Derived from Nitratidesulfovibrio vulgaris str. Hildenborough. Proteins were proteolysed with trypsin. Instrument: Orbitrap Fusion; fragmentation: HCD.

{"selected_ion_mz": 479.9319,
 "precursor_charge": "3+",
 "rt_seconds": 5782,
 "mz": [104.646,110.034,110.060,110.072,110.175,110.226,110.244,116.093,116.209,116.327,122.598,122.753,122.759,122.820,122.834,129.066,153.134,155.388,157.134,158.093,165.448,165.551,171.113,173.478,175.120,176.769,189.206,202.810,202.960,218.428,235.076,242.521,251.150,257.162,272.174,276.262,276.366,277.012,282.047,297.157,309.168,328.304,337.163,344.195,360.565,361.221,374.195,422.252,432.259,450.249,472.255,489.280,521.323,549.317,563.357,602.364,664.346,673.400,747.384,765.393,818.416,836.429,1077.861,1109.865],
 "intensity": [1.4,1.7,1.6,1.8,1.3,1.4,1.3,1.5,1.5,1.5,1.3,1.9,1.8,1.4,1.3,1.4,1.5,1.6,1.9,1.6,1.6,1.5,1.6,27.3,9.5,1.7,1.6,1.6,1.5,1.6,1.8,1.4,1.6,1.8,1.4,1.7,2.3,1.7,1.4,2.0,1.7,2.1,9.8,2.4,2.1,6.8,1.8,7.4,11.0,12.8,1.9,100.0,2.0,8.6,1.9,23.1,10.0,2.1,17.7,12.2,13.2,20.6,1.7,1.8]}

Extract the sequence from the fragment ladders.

Neutral precursor mass: 1436.774 Da, from m/z 479.9319 at charge 3+.

y-ion ladder, read starting at the C-terminus, from H2O plus a proton (19.018):
y1 175.120: +156.102 = R
y3 361.221: +186.101 = a gap, perhaps S + V
y4 432.259: +71.038 = A
y5 489.280: +57.021 = G
y6 602.364: +113.084 = L/I
y7 673.400: +71.036 = A
Between the last y ion and the whole peptide (MH+): 764.38 = an open gap

b series read N-terminus first; origin at a proton (1.007):
b? 129.066: +128.059 = a gap, perhaps Q, or A + G
b? 337.163: +208.097 = a gap, perhaps A + H
b? 450.249: +113.086 = L/I
b? 549.317: +99.068 = V
b? 664.346: +115.029 = D
b? 765.393: +101.047 = T
b? 836.429: +71.036 = A

Combined: <128.059><208.097>LVDTALGA<186.101>R. These steps give only the mass of each gap. L = Leu or Ile.

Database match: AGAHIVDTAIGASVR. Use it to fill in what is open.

Gap 128.059 -> AG (128.059)
Gap 208.097 -> AH (208.096)
Gap 186.101 -> SV (186.100)
The peptide's calculated mass is 1436.774 Da.

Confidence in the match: very high
Interpreted peaks:
110.072,immonium H
129.066,b2
158.093,y1-NH3
171.113,IG internal
175.120,y1
251.150,HI internal
257.162,y2-NH3
309.168,a4
337.163,b4
344.195,y3-NH3
361.221,y3
374.195,b8-H2O^2
422.252,a5
432.259,y4
450.249,b5
472.255,y5-NH3
489.280,y5
521.323,a6
549.317,b6
602.364,y6
664.346,b7
673.400,y7
747.384,b8-H2O
765.393,b8
818.416,b9-H2O
836.429,b9